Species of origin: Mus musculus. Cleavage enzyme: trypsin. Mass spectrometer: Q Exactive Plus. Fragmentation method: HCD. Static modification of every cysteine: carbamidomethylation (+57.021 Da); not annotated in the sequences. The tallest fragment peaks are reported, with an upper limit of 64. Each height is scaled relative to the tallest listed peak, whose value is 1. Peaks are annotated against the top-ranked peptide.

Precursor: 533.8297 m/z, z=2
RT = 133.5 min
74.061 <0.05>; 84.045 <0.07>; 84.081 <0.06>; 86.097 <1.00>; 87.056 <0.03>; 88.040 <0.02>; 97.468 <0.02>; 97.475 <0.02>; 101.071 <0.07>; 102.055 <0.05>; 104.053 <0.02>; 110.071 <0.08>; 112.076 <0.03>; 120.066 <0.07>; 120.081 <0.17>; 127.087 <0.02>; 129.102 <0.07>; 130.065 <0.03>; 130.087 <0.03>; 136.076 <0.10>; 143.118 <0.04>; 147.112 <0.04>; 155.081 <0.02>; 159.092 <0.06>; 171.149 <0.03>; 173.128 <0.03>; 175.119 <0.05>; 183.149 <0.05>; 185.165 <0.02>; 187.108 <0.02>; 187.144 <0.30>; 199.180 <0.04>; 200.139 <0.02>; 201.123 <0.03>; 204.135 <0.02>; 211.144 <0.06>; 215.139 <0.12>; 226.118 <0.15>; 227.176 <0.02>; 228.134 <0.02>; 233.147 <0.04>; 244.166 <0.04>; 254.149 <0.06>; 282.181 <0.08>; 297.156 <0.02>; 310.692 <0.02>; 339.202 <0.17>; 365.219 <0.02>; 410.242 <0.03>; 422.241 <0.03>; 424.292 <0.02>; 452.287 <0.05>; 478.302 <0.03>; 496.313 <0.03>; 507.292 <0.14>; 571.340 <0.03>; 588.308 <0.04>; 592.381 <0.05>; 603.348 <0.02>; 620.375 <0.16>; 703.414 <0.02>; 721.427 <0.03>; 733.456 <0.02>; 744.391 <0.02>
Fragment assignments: 120.066 = y1, 233.147 = y2, 571.340 = y5, 215.139 = b2, 496.313 = b5, 721.427 = b7, 102.055 = y1-H2O, 478.302 = b5-H2O, 703.414 = b7-H2O, 74.061 = a1, 187.144 = a2, 183.149 = int(LP-CO), 199.180 = int(LI-CO), 211.144 = int(LP), 226.118 = int(PQ), 227.176 = int(LI), 282.181 = int(PLA), 297.156 = int(APQ), 339.202 = int(PQL), 410.242 = int(LAPQ), 452.287 = int(PQLI), 507.292 = int(PLAPQ), 620.375 = int(PLAPQL), 84.045 = immonium Q-NH3, 86.097 = immonium L/I, 101.071 = immonium Q
ID: TLPLAPQLIT
Chance of being right: 0.60
Also possible: none of these 0.40